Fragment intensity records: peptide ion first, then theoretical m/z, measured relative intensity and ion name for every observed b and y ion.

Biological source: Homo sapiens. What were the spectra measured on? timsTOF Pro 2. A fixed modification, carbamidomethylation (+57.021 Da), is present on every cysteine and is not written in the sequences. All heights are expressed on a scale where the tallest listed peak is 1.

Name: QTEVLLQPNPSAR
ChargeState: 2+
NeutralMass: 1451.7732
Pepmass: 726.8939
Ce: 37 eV
mz_array: [230.114,359.156,430.241,458.225,544.284,571.309,641.337,684.393,769.395,812.451,882.479,995.563,1094.632,1223.674,1324.722]
intensity_array: [0.369,0.421,0.497,0.159,0.314,0.479,1.000,0.255,0.748,0.535,0.638,0.610,0.255,0.427,0.317]
ann: ["b(2)","b(3)","y(4)","b(4)","y(5)","b(5)","y(6)","b(6)","y(7)","b(7)","y(8)","y(9)","y(10)","y(11)","y(12)"]

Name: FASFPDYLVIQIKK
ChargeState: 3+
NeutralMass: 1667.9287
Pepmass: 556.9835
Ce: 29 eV
mz_array: [608.869,629.434,725.919,728.503,841.587,1216.730]
intensity_array: [1.000,0.875,0.493,0.897,0.640,0.265]
ann: ["y(10)^2","y(5)","y(12)^2","y(6)","y(7)","y(10)"]

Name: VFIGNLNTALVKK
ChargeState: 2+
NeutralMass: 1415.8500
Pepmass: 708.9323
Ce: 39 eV
mz_array: [247.144,374.276,487.360,531.293,558.397,644.377,773.488,859.467,886.572,930.504,1000.615,1043.588,1057.636,1142.657,1170.720,1317.789]
intensity_array: [0.534,0.812,0.551,0.307,0.466,0.648,0.619,0.415,0.392,0.278,0.176,0.824,0.381,0.273,1.000,0.511]
ann: ["b(2)","y(3)","y(4)","b(5)","y(5)","b(6)","y(7)","b(8)","y(8)","b(9)","y(9)","b(10)","y(10)","b(11)","y(11)","y(12)"]

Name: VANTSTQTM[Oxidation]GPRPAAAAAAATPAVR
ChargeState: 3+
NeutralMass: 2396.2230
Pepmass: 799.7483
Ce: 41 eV
mz_array: [386.203,614.362,685.399,724.410,756.436,797.928,848.452,856.923,912.481,950.425,963.005,1006.521,1057.045]
intensity_array: [0.898,0.732,0.879,0.815,0.427,0.847,0.331,0.962,0.866,0.325,0.822,0.854,1.000]
ann: ["b(4)","y(6)","y(7)","y(16)^2","y(8)","y(17)^2","y(18)^2","b(18)^2","y(19)^2","b(9)","y(20)^2","y(21)^2","y(22)^2"]

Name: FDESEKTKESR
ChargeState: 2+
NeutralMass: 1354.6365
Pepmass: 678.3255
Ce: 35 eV
mz_array: [519.289,620.336,736.315,748.431,877.474,1093.548]
intensity_array: [0.988,1.000,0.652,0.610,0.805,0.238]
ann: ["y(4)","y(5)","b(6)","y(6)","y(7)","y(9)"]

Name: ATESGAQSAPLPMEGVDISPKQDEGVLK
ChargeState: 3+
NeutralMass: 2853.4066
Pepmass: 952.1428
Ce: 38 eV
mz_array: [446.188,507.285,517.225,645.284,732.316,788.415,803.353,1026.538,1062.056,1100.595,1105.572,1169.602,1233.631,1277.147]
intensity_array: [0.812,1.000,0.432,0.949,0.455,0.477,0.648,0.608,0.824,0.261,0.409,0.841,0.835,0.631]
ann: ["b(5)","y(9)^2","b(6)","b(7)","b(8)","y(7)","b(9)","y(19)^2","y(20)^2","y(10)","y(21)^2","y(22)^2","y(24)^2","y(25)^2"]

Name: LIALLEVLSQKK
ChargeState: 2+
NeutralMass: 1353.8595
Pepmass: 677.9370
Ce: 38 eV
mz_array: [227.175,275.208,298.213,403.266,411.297,490.298,524.381,603.382,653.423,702.451,752.492,831.493,865.576,944.578,952.608,1057.662,1080.666,1128.699,1241.783]
intensity_array: [0.344,0.255,0.754,0.189,0.490,0.743,0.298,0.626,0.157,0.661,0.235,0.777,0.389,0.934,0.098,0.207,0.046,1.000,0.276]
ann: ["b(2)","y(2)","b(3)","y(3)","b(4)","y(4)","b(5)","y(5)","b(6)","y(6)","b(7)","y(7)","b(8)","y(8)","b(9)","y(9)","b(10)","y(10)","y(11)"]